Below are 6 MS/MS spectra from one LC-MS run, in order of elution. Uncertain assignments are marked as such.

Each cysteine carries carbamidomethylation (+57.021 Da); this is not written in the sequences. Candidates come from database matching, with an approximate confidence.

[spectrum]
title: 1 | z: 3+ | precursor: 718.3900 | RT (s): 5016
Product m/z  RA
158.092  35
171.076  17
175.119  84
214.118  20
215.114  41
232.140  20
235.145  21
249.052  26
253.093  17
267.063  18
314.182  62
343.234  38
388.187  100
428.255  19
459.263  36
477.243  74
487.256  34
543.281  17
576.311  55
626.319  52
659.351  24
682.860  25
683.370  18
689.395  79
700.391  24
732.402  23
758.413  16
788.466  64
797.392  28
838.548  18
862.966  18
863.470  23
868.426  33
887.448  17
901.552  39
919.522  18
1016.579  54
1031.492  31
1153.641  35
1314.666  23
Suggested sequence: DAKLDKSQIHDIVLVGGSTR at M+1 0.85; alternatively something else 0.15
Bond coverage: 12 of 19; Residues whose order the peaks leave open: D1-K3, K6-S7, Q8-I9, G16-T19
Assigned peaks: 175.12 = y(1); 477.24 = y(5); 576.31 = y(6); 689.40 = y(7); 788.47 = y(8); 901.55 = y(9); 1016.58 = y(10); 1153.64 = y(11); 862.97 = y(16)²⁺; 919.52 = y(17)²⁺; 428.26 = b(4); 543.28 = b(5); 758.41 = b(7); 626.32 = b(11)²⁺; 682.86 = b(12)²⁺; 732.40 = b(13)²⁺; 158.09 = y(1)-NH3; 214.12 = VGG internal; 253.09 = HD internal; 863.47 = y(16)²⁺ isotope

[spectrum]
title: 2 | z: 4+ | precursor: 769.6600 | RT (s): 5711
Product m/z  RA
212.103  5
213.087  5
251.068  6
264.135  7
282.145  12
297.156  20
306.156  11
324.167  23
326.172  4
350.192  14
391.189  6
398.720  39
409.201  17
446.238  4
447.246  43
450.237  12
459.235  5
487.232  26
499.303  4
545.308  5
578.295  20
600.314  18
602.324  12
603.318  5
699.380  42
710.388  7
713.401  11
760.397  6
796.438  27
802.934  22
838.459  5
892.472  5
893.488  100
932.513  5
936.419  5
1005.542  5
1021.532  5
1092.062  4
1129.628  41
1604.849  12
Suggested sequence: VSHYIINSSGPRPPVPPSPAQPPPGVSPSR at M+1 0.70; alternatively VSHYIINSSGPRPPVPPSPAQ(+0.98)PPPGVSPSR 0.20
Assigned peaks for the leading candidate: 446.24 = y(4); 545.31 = y(5); 602.32 = y(6); 699.38 = y(7); 350.19 = y(7)²⁺; 796.44 = y(8); 398.72 = y(8)²⁺; 893.49 = y(9); 447.25 = y(9)²⁺; 1021.53 = y(10); 324.17 = b(3); 487.23 = b(4); 600.31 = b(5); 713.40 = b(6); 578.30 = b(11)²⁺; 1604.85 = b(15); 802.93 = b(15)²⁺; 760.40 = b(22)³⁺; 306.16 = b(3)-H2O; 459.24 = a(4); 264.14 = PPS-H2O internal; 282.15 = PPS internal; 297.16 = PAQ internal; 450.24 = PPSPA internal

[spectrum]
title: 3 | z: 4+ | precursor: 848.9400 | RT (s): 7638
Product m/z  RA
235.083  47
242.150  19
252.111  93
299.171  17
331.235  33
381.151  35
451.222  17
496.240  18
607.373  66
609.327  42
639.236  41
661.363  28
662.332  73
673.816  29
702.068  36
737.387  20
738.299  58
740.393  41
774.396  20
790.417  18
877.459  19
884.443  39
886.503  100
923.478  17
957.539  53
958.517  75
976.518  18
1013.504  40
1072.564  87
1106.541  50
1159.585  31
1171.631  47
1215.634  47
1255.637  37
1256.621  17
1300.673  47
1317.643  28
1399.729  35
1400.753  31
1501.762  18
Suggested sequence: NHEEEVKGLQAQIASSGLTVEVDAPKSQDLAK at M+1 0.90
Bond coverage: 14 of 31; Residues whose order the peaks leave open: N1-H2, K7-I13, S15-T19, P25-K26, S27-D29, L30-K32
Assigned peaks: 331.24 = y(3); 661.36 = y(6); 886.50 = y(8); 957.54 = y(9); 1072.56 = y(10); 1171.63 = y(11); 1300.67 = y(12); 1399.73 = y(13); 958.52 = y(19)²⁺; 252.11 = b(2); 381.15 = b(3); 639.24 = b(5); 738.30 = b(6); 774.40 = b(14)²⁺; 235.08 = b(2)-NH3; 673.82 = b(12)-NH3²⁺; 242.15 = LQ internal; 299.17 = GLQ internal

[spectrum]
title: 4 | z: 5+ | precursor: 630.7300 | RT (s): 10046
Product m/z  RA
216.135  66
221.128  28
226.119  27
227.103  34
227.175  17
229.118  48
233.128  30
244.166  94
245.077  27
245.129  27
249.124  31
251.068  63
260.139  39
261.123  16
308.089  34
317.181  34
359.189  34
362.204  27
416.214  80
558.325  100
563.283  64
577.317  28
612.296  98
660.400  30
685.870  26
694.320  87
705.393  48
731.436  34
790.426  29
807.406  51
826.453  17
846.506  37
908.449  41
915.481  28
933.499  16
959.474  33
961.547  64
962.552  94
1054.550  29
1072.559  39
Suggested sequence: LLSKTPELNLDQFHDKTPYTIMFGPDK at M+1 0.85; alternatively something else 0.15
Bond coverage: 7 of 26; Residues whose order the peaks leave open: S3-Y19, P25-K27
Assigned peaks: 359.19 = y(3); 416.21 = y(4); 563.28 = y(5); 694.32 = y(6); 807.41 = y(7); 908.45 = y(8); 227.18 = b(2); 317.18 = SKT internal

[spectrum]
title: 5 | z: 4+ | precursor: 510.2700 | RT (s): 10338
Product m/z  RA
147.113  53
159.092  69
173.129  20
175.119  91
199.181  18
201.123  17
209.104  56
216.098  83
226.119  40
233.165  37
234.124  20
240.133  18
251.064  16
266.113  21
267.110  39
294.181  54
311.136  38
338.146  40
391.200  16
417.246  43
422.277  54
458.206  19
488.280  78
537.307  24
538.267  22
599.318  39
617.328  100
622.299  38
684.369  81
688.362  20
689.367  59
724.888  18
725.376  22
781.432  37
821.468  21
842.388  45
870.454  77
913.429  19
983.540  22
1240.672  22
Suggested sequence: (+43.01)-ATNFLAHEKIWFDKFK 0.99
Bond coverage: 12 of 15; Residues whose order the peaks leave open: A1-T2, N3-F4, E8-K9
Assigned peaks: 147.11 = y(1); 294.18 = y(2); 422.28 = y(3); 537.31 = y(4); 684.37 = y(5); 870.45 = y(6); 983.54 = y(7); 1240.67 = y(9); 689.37 = y(10)²⁺; 724.89 = y(11)²⁺; 781.43 = y(12)²⁺; 216.10 = b(2); 209.10 = AH internal; 267.11 = HE internal; 338.15 = AHE internal; 391.20 = FDK internal; 538.27 = FDKF internal; 159.09 = Imm-W

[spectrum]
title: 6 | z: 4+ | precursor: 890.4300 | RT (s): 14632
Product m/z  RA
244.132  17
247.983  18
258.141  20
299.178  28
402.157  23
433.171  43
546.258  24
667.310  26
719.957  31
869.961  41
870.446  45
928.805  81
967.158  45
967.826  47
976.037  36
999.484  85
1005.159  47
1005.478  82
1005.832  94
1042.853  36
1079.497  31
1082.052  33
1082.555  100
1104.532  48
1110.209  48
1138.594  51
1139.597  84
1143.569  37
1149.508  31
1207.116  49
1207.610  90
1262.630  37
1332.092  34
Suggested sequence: MVSDINN(+0.98)GWQHLEQAEKGYEEWLLNEIRR 0.70; alternatively MVSDIN(+0.98)NGWQHLEQAEKGYEEWLLNEIRR 0.10; alternatively MVSDINNGWQ(+0.98)HLEQAEKGYEEWLLNEIRR 0.05; alternatively something else 0.15
Assigned peaks for the leading candidate: 1082.05 = y(17)²⁺; 1138.59 = y(18)²⁺; 1207.12 = y(19)²⁺; 928.81 = y(22)³⁺; 967.16 = y(23)³⁺; 1005.16 = y(24)³⁺; 1042.85 = y(25)³⁺; 1110.21 = y(27)³⁺; 433.17 = b(4); 546.26 = b(5); 1262.63 = y(20)-NH3²⁺; 1207.61 = y(19)²⁺ isotope

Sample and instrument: The sample was prepared from Homo sapiens. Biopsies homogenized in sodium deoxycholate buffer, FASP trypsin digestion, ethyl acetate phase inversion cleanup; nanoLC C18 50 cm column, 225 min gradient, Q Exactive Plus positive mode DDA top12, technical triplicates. Sample conditions: material: colon mucosa biopsy (sigmoid); clinical group: ulcerative colitis (non-inflamed tissue); method: nanoLC C18, Q Exactive Plus, positive DDA, label-free. Enzyme used for proteolysis: trypsin. Which fragmentation method? HCD.